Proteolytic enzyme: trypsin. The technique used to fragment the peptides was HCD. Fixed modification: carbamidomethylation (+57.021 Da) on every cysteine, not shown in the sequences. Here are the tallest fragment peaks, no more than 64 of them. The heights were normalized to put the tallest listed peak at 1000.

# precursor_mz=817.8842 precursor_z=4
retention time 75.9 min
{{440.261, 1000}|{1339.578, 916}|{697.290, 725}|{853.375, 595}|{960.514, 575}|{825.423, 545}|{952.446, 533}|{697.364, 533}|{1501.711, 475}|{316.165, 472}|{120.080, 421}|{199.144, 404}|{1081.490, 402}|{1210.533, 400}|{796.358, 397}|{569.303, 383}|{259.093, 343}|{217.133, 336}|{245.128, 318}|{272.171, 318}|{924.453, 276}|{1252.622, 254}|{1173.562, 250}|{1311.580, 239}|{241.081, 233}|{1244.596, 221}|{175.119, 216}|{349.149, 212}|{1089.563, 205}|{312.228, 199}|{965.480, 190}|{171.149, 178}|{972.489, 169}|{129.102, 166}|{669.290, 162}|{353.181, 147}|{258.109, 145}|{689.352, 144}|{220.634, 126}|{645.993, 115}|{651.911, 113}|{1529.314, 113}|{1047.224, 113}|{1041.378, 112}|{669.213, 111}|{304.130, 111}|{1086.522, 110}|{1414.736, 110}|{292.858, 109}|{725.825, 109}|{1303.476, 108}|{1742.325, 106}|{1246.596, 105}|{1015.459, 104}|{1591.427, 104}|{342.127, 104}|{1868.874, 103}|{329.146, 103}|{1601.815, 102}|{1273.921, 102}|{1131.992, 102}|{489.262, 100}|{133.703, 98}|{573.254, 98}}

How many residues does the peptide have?
Residue count: 30.

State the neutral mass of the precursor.
By the relation M = (m/z − 1.00728) × 4, M is 3267.508 Da.

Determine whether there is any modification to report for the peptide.
Yes, cyclisation to pyroglutamate on the N-terminus.

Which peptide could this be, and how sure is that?
(-17.03)-QRDQGEVGVEEEPFALGAEASNFQQEPAPR (very strong, 99%)

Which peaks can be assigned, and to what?
175.119 y1, 272.171 y2, 440.261 y4, 220.634 y4(2+), 569.303 y5, 697.364 y6, 825.423 y7, 972.489 y8, 1086.522 y9, 1173.562 y10, 1244.596 y11, 1501.711 y14, 965.480 y18(2+), 697.290 b6, 349.149 b6(2+), 796.358 b7, 853.375 b8, 952.446 b9, 1081.490 b10, 1210.533 b11, 1339.578 b12, 669.290 a6, 924.453 a9, 1311.580 a12, 217.133 internal PF-CO, 241.081 internal EE-H2O, 245.128 internal PF, 258.109 internal QE, 259.093 internal EE, 316.165 internal PFA, 329.146 internal GAEA, 120.080 Imm-F

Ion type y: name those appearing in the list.
y1, y2, y4, y5, y6, y7, y8, y9, y10, y11, y14 and y18.

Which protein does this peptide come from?
Synaptopodin (SYNPO, Q8N3V7), residues 652 to 681.